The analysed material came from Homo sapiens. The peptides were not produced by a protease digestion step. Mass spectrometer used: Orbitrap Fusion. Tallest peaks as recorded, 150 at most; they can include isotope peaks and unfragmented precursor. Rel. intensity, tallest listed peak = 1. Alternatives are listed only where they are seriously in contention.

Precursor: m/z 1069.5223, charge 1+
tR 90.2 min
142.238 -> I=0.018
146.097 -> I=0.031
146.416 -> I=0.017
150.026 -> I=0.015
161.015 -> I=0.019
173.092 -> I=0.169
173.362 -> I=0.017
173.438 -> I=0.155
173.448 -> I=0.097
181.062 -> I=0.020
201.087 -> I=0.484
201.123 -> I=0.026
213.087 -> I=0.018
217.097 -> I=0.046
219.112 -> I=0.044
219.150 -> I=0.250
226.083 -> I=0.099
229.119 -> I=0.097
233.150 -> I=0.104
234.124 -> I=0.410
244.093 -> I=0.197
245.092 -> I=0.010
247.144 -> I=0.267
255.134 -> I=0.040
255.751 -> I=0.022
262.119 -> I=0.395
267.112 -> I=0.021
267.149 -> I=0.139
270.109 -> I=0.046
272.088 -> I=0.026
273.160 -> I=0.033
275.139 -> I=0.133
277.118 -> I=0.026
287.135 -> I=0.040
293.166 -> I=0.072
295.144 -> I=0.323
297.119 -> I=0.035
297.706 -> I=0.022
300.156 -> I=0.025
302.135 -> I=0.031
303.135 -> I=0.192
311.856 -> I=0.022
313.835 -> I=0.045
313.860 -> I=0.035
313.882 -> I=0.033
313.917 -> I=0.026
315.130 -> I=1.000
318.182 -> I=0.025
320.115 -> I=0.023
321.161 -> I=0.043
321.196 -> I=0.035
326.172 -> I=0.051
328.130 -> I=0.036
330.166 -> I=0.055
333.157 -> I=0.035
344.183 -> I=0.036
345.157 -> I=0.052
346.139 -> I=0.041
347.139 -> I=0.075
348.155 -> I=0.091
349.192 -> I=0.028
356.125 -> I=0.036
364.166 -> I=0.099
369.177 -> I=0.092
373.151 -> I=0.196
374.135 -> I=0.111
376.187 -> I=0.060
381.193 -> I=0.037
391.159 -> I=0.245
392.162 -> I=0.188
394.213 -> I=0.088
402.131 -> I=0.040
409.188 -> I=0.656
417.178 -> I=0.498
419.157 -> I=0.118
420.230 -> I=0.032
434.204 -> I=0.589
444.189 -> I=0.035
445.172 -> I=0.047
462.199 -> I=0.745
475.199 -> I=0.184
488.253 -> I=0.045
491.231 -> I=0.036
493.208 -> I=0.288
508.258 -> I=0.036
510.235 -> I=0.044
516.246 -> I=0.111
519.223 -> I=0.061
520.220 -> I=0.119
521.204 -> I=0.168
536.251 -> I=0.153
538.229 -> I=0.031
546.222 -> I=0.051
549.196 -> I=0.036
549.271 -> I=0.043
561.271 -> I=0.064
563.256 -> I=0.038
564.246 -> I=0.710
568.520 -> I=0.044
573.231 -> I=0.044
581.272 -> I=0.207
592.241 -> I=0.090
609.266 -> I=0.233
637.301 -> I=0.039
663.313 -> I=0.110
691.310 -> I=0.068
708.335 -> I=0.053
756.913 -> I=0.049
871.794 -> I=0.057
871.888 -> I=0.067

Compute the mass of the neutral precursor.
It comes to 1068.515 Da, via (m/z − 1.00728) × 1.

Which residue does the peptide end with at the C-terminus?
Leucine or isoleucine, L/I.

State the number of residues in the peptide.
Length: 9 residues.

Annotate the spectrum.
233.150,y2+
201.087,b2+
315.130,b3+
462.199,b4+
609.266,b5+
708.335,b6+
344.183,y3-H2O+
444.189,b4-H2O+
445.172,b4-NH3+
592.241,b5-NH3+
691.310,b6-NH3+
173.092,a2+
287.135,a3+
434.204,a4+
581.272,a5+
330.166,int VET
373.151,int ENF-H2O
376.187,int FVE
391.159,int ENF
394.213,int FFV
409.188,int NFF
508.258,int NFFV
538.229,int ENFF

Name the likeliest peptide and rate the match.
AENFFVETL - 0.99

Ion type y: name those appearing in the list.
y2.

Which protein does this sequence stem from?
FHF complex subunit HOOK-interacting protein 2B (FHIP2B, Q86V87), residues 369 to 377.

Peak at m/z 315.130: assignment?
The m/z 315.130 peak is b3+, meaning the first 3 residues (AEN), charge 1+.